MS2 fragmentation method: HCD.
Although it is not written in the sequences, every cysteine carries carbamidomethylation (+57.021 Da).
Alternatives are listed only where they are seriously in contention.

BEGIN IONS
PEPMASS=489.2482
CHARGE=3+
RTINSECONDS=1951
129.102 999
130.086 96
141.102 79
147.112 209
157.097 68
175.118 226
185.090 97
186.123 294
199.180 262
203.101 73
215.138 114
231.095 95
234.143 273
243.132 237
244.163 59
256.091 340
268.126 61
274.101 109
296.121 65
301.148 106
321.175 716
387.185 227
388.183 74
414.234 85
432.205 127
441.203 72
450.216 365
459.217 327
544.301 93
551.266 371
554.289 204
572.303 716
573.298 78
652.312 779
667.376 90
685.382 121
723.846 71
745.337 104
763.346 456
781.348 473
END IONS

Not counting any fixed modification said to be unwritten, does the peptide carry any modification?
No.

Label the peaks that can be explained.
147.11 is y1+ +K, 234.14 is y2+ +S, 321.18 is y3+ +S, 450.22 is y4+ +E, 551.27 is y5+ +T, 652.31 is y6+ +T, 781.35 is y7+ +E, 186.12 is b2+ +GK, 301.15 is b3+ +D, 388.18 is b4+ +S, 459.22 is b5+ +A, 572.30 is b6+ +L, 685.38 is b7+ +L, 129.10 is y1-H2O+, 130.09 is y1-NH3+, 432.21 is y4-H2O+, 763.35 is y7-H2O+, 441.20 is b5-H2O+, 554.29 is b6-H2O+, 667.38 is b7-H2O+, 185.09 is internal TT-H2O, 203.10 is internal TT, 215.14 is internal LE-CO, 231.10 is internal ET, 243.13 is internal LE, 256.09 is internal DSA-H2O, 274.10 is internal DSA, 387.19 is internal DSAL

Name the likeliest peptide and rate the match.
GKDSALLETTESSK, 0.99

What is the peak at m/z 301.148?
The m/z 301.148 peak is b3+, meaning the first 3 residues (GKD), charge 1+.

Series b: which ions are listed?
b2, b3, b4, b5, b6 and b7.